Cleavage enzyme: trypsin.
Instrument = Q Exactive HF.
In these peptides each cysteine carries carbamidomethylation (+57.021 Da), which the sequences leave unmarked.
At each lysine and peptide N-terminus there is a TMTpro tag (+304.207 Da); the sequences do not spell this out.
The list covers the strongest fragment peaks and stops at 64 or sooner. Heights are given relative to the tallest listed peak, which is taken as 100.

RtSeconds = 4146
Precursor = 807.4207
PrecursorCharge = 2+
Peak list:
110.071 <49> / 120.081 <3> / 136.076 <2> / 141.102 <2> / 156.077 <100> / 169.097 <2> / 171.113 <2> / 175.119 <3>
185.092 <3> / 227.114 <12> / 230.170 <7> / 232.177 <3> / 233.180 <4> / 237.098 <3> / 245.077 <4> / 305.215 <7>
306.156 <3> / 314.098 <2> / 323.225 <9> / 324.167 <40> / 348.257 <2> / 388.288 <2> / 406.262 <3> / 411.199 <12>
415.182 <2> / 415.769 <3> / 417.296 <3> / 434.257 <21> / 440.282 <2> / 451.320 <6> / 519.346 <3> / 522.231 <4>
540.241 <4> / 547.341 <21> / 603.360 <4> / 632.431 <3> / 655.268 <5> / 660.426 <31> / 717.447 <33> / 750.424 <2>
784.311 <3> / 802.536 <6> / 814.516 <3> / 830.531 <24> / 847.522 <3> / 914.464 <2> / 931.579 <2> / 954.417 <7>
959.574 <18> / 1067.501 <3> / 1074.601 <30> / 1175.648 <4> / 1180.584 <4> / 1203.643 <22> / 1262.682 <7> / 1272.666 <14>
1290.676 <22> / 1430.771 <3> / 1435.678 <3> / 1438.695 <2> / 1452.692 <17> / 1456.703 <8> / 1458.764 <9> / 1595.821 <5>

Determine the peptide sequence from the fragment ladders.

Converting the precursor at m/z 807.4207 (2+) to neutral mass gives 1612.827 Da.

Series: y; read from: C-terminus; start: water plus a proton (19.018):
y1 156.077: +137.059 = H
y2 227.114: +71.037 = A
y3 324.167: +97.053 = P
y4 411.199: +87.032 = S
y5 540.241: +129.042 = E
y6 655.268: +115.027 = D
y7 784.311: +129.043 = E
y9 954.417: +170.106 = a gap (could be A + V, or G + L/I, in either order)
y10 1067.501: +113.084 = L/I
y11 1180.584: +113.083 = L/I
From the last y ion to the whole peptide (MH+): 433.25 = E with the terminal +304.21

b-ion series, N-terminus onward, starting at 1.007 (a proton):
b1 434.257: +433.250 = E with the terminal +304.21
b2 547.341: +113.084 = L/I
b3 660.426: +113.085 = L/I
b4 717.447: +57.021 = G
b5 830.531: +113.084 = L/I
b6 959.574: +129.043 = E
b7 1074.601: +115.027 = D
b8 1203.643: +129.042 = E
b9 1290.676: +87.033 = S
b11 1458.764: +168.088 = a gap (could be A + P, in either order)
Last b ion to whole peptide (MH+, less water): 137.06 = H

The spectrum matches ELLGLEDESPAH, whose calculated mass is 1612.827 Da. Note that the steps do not separate L from I.

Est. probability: 0.99
Ion assignments: 110.07 imm(H) | 141.10 int PA-CO | 156.08 y1 | 169.10 int PA | 171.11 int LG | 185.09 int SP | 227.11 y2 | 245.08 int ED | 305.22 whole tag | 306.16 y3-H2O | 324.17 y3 | 406.26 a1 | 411.20 y4 | 415.18 int GLED | 434.26 b1 | 519.35 a2 | 522.23 y5-H2O | 540.24 y5 | 547.34 b2 | 632.43 a3 | 655.27 y6 | 660.43 b3 | 717.45 b4 | 784.31 y7 | 802.54 a5 | 830.53 b5 | 931.58 a6 | 954.42 y9 | 959.57 b6 | 1067.50 y10 | 1074.60 b7 | 1175.65 a8 | 1180.58 y11 | 1203.64 b8 | 1262.68 a9 | 1272.67 b9-H2O | 1290.68 b9 | 1430.77 a11 | 1458.76 b11